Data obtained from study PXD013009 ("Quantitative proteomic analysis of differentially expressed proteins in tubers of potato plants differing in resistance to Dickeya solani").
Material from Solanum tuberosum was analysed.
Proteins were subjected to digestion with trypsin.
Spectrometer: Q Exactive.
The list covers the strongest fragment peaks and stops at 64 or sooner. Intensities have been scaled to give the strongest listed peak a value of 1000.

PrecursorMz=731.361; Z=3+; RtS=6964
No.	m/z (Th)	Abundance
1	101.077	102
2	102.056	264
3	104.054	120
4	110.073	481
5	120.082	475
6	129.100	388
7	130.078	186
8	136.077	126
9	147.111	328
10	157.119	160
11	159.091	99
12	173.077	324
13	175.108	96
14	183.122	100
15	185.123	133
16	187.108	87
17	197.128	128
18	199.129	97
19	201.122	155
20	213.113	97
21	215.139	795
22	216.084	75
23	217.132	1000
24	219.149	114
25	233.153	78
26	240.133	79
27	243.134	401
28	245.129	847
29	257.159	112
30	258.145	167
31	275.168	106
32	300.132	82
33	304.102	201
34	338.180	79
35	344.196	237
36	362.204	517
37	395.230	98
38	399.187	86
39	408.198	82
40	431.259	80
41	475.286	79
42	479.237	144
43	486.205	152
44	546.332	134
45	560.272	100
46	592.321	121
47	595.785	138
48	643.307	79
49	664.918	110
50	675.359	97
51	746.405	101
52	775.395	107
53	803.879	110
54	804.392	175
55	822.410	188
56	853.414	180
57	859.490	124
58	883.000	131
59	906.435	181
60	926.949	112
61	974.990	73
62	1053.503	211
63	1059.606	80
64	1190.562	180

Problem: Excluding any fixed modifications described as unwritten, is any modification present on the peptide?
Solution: No, none.

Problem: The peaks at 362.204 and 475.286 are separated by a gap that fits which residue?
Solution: The distance between the peaks is 113.082, which fits the residue mass of leucine or isoleucine (L/I), 113.084.

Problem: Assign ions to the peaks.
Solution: y1 = 147.111, y3 = 362.204, y4 = 475.286, y7 = 775.395, y8 = 906.435, y9 = 1053.503, y10 = 1190.562, y10^2+ = 595.785, y14^2+ = 803.879, y15^2+ = 853.414, y16^2+ = 926.949, b2 = 243.134, y2-H2O = 257.159, y2-NH3 = 258.145, y3-H2O = 344.196, a2 = 215.139, internal VT = 201.122, internal PF-CO = 217.132, internal PF = 245.129, internal TVH = 338.180, internal PFVTD = 560.272, imm(E) = 102.056, imm(M) = 104.054, imm(H) = 110.073, imm(F) = 120.082

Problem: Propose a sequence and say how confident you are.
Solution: LEPFVTDTVHFMNDAISQK
Probability: 0.99

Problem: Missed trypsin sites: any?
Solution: No missed sites.

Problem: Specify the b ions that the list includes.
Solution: b2.